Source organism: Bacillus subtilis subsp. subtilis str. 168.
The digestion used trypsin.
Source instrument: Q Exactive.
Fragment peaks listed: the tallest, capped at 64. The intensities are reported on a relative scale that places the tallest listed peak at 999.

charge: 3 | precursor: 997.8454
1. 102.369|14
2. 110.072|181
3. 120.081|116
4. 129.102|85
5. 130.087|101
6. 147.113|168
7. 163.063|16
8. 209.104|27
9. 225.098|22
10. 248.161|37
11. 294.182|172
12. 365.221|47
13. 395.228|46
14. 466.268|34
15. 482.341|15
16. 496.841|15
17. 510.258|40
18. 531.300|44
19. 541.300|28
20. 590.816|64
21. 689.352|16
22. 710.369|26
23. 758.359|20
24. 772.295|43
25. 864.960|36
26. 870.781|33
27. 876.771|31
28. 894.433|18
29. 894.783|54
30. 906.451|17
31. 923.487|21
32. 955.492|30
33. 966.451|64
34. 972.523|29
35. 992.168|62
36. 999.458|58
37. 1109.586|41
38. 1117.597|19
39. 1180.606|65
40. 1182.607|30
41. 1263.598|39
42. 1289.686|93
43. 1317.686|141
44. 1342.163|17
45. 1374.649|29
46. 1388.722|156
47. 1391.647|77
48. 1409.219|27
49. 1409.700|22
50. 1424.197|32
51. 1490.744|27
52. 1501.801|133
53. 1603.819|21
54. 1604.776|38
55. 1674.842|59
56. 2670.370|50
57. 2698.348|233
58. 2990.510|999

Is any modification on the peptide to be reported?
Modifications to report: none.

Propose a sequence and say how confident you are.
#1 RFNIPVSGTHAHALVQAYRDEYTAFK (high, 99%)

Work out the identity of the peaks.
2698.348: b24+
110.072: immonium H
294.182: y2+
147.113: y1+
1388.722: b13+
1317.686: b12+
1501.801: b14+
120.081: immonium F
130.087: y1-NH3+
1289.686: a12+
129.102: y1-H2O+
1391.647: y11+
1180.606: b11+
590.816: b11++
992.168: p-NH3+++
1674.842: y14+
2670.370: y24-H2O+
365.221: y3+
531.300: b4+
1109.586: b10+
1263.598: y10+
864.960: b16++
466.268: y4+
1182.607: y21++
955.492: b9-NH3+
1374.649: y11-NH3+
972.523: b9+
1409.219: y25-H2O++
209.104: int. HA
1490.744: y12+
1409.700: y25-NH3++
1603.819: y13+
758.359: y6+
1117.597: b20++
906.451: y15++

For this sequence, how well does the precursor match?
The m/z should be 997.8457 in theory, so the error is -0.3 ppm.